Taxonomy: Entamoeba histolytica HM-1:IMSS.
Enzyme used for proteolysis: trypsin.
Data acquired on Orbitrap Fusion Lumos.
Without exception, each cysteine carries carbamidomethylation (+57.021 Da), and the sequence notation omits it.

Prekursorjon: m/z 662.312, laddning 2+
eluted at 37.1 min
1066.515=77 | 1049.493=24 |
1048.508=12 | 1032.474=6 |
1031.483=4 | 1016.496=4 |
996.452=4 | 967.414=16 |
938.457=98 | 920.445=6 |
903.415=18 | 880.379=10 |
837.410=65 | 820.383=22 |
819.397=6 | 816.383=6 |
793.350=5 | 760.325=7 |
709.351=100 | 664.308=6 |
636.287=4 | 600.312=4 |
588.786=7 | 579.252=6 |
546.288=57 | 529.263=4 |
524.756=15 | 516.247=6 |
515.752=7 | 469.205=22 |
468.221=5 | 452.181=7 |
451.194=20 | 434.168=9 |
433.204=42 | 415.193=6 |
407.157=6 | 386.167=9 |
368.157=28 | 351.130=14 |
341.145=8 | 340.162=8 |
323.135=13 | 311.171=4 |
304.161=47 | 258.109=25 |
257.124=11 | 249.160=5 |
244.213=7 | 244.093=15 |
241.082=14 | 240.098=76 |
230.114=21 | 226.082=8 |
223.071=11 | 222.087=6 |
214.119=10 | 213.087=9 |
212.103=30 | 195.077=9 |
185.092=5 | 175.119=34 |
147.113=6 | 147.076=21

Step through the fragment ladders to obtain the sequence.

The neutral mass is 1322.609 Da for the 2+ precursor at m/z 662.312.

y series, read from the C-terminus, starting from water plus a proton (19.018):
y1 175.119: +156.101 = R
y2 304.161: +129.042 = E
y3 433.204: +129.043 = E
y4 546.288: +113.084 = L/I
y5 709.351: +163.063 = Y
y6 837.410: +128.059 = Q
y7 938.457: +101.047 = T
y8 1066.515: +128.058 = Q
Gap between the last y ion and the whole peptide (MH+): 257.10 = a gap, perhaps A + W, or C(+57.02) + P, or E + Q

Stepping through the b ions from the N-terminus, beginning from a proton (1.007):
b2 258.109: +257.102 = a gap, perhaps A + W, or C(+57.02) + P, or E + Q
b3 386.167: +128.058 = Q

Together the steps give (257.102 Da)QTQYLEER, with each open stretch written as its mass. L is written for L/I.

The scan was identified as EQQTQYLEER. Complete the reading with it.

257.102 Da is EQ, whose residues add up to 257.101.
Peptide mass: 1322.610 Da (calculated).

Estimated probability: 0.99
Ion assignments: 175.119 = y1 | 230.114 = a2 | 240.098 = b2-H2O | 241.082 = b2-NH3 | 257.124 = int(QQ) | 258.109 = b2 | 304.161 = y2 | 368.157 = b3-H2O | 386.167 = b3 | 415.193 = y3-H2O | 433.204 = y3 | 469.205 = b4-H2O | 524.756 = y8-H2O 2+ | 529.263 = y4-NH3 | 546.288 = y4 | 588.786 = y9-H2O 2+ | 709.351 = y5 | 760.325 = b6-H2O | 819.397 = y6-H2O | 820.383 = y6-NH3 | 837.410 = y6 | 920.445 = y7-H2O | 938.457 = y7 | 1048.508 = y8-H2O | 1049.493 = y8-NH3 | 1066.515 = y8
Looks chimeric with: ENISSEAM[+15.9949]EAAR, 2+, precursor 662.30. Ions: 244.093 = b2 | 664.308 = y6 | 793.350 = y7 | 880.379 = y8 | 967.414 = y9